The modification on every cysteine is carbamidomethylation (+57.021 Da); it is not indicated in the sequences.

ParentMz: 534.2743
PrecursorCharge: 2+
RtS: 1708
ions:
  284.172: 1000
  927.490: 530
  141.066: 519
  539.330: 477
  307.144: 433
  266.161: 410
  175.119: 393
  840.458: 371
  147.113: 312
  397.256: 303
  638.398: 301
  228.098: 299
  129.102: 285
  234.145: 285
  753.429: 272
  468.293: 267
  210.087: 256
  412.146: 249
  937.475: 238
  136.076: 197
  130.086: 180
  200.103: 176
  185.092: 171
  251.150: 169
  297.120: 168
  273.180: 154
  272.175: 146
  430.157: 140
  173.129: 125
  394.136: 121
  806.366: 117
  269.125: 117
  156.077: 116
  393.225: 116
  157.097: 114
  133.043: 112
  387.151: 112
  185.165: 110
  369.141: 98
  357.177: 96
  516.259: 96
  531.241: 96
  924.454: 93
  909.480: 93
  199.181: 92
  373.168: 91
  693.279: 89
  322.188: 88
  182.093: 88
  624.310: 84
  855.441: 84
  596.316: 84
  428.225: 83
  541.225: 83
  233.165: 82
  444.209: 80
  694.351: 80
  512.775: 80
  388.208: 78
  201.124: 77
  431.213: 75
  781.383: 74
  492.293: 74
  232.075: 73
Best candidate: [Carbamyl]-PSSDVAALHK
Posterior probability: 90%
Molecular formula: C45H74N14O16
Source protein: Annexin A1 (ANXA1, P04083)
Position in protein: 44-53
Measured neutral mass: 1066.534 Da
Fragment assignments:
y1-H2O 129.102
y1-NH3 130.086
b1 141.066
y1 147.113
a2 200.103
b2-H2O 210.087
b2 228.098
internal LH 251.150
y2-H2O 266.161
y2 284.172
b3-H2O 297.120
internal ALH 322.188
internal DVAA 357.177
internal AALH 393.225
y3 397.256
b4-H2O 412.146
b4 430.157
y4 468.293
y5 539.330
y6 638.398
y7 753.429
y8 840.458
y9-H2O 909.480
y9 927.490

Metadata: The sample was sourced from Homo sapiens. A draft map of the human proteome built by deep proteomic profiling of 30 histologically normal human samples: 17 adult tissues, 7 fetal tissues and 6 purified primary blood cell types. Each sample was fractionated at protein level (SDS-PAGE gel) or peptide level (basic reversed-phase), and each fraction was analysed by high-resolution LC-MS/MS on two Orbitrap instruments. Sample details: clinical group: histologically normal; time: adult; material: CD4+ T cells; extract: basic reversed-phase peptide fractionation; method: basic reversed-phase fractionation, LTQ Orbitrap Elite; fraction: 22. Fragmentation method: HCD.